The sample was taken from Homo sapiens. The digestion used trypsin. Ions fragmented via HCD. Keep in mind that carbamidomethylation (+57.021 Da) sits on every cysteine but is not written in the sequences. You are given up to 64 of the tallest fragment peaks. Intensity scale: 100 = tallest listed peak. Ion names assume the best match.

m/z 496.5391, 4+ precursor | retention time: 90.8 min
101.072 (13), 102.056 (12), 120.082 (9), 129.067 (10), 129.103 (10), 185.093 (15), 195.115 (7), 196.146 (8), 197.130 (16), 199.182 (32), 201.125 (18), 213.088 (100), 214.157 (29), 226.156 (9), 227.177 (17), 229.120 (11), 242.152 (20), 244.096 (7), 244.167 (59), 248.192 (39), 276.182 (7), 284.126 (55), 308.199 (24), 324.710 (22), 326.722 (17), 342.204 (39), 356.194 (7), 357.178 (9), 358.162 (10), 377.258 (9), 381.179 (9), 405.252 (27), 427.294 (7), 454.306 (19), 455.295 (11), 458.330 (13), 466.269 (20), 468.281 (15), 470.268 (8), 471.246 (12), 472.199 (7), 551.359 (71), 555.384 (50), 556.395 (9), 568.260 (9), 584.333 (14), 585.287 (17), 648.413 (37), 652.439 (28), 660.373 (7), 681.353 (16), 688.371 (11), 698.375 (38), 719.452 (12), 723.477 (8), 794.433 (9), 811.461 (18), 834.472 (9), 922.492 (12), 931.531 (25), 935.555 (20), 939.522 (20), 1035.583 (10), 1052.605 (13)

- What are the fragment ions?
  244.17 (y2+ +PK), 454.31 (y4+ +PI), 551.36 (y5+ +P), 276.18 (y5++), 648.41 (y6+ +P), 324.71 (y6++), 719.45 (y7+ +A), 834.47 (y8+ +D), 931.53 (y9+ +P), 466.27 (y9++), 227.18 (b2+ +LL), 342.20 (b3+ +D), 584.33 (b5+ +LE), 698.38 (b6+ +N), 811.46 (b7+ +I), 939.52 (b8+ +Q), 1052.61 (b9+ +I), 129.10 (y1-H2O+), 226.16 (y2-H2O+), 681.35 (b6-NH3+), 794.43 (b7-NH3+), 922.49 (b8-NH3+), 1035.58 (b9-NH3+), 199.18 (a2+), 185.09 (int PD-CO), 195.12 (int PP), 201.13 (int LD-CO), 213.09 (int PD), 214.16 (int IQ-CO), 229.12 (int LD), 242.15 (int IQ), 244.10 (int EN), 284.13 (int PDA), 308.20 (int PPI), 356.19 (int NIQ), 357.18 (int LEN), 358.16 (int DLE), 381.18 (int PDAP), 405.25 (int PPPI), 471.25 (int LDLE), 101.07 (immonium Q), 102.06 (immonium E)

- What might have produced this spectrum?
  LLDLENIQIPDAPPPIPK
Probability: 99%

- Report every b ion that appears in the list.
  b2, b3, b5, b6, b7, b8 and b9.

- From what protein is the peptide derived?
  Engulfment and cell motility protein 1 (ELMO1, Q92556), residues 698 to 715.

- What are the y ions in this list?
  y2, y4, y5, y6, y7, y8 and y9.